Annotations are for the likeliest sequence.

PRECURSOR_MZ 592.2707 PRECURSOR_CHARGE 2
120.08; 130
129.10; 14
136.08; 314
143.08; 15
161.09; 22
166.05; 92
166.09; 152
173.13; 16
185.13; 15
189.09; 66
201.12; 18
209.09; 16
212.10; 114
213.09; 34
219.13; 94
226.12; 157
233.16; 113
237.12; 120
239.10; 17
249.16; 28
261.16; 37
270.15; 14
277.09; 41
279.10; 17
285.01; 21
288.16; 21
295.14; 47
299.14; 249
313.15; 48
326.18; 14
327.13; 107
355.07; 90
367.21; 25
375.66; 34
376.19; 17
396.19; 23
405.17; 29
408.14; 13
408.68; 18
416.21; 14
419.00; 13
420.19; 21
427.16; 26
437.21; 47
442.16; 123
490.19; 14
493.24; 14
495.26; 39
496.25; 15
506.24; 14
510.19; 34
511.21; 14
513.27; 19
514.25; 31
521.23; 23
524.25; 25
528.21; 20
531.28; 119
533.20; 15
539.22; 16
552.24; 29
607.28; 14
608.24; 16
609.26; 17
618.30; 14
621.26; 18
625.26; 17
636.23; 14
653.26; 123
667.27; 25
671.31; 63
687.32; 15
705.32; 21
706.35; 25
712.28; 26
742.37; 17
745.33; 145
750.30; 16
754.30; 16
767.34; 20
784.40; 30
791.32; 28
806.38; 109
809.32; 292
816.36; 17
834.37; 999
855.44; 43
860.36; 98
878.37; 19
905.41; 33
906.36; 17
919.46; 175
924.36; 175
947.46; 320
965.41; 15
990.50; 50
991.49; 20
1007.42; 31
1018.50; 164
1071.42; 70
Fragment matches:
y2 +TV: 219.13
y5 +PQS: 531.28
y7 +PN: 742.37
b2 +YY: 327.13
b3 +D: 442.16
b4 +P: 539.22
b5 +N: 653.26
b6 +P: 750.30
b7 +Q: 878.37
b8 +S: 965.41
y2-H2O: 201.12
y3-H2O: 288.16
y4-H2O: 416.21
y5-H2O: 513.27
y5-NH3: 514.25
b5-NH3: 636.23
b7-H2O: 860.36
a2: 299.14
a5: 625.26
int PQS-H2O: 295.14
int PQS: 313.15
int PNPQ: 437.21
int YDPN: 490.19
int PNPQS: 524.25
immonium Y: 136.08
Likeliest peptide: YYDPNPQSTV 99%
Mods: none; Formula: C53H74N12O19; Monoisotopic mass: 1182.5193 Da; Bonds covered: 7 of 9; Residues the ladder does not order: T9-V10

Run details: Sample: Homo sapiens. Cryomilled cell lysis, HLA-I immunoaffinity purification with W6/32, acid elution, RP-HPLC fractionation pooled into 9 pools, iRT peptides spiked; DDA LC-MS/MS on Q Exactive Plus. Sample conditions: strain: C1R.B*35:01; material: B-lymphoblastoid cells; genotype: transfected with HLA-B*35:01; treatment: uninfected; extract: HLA class I peptides immunopurified with W6/32 antibody; fraction: pool 9. These are peptides measured without any protease digest.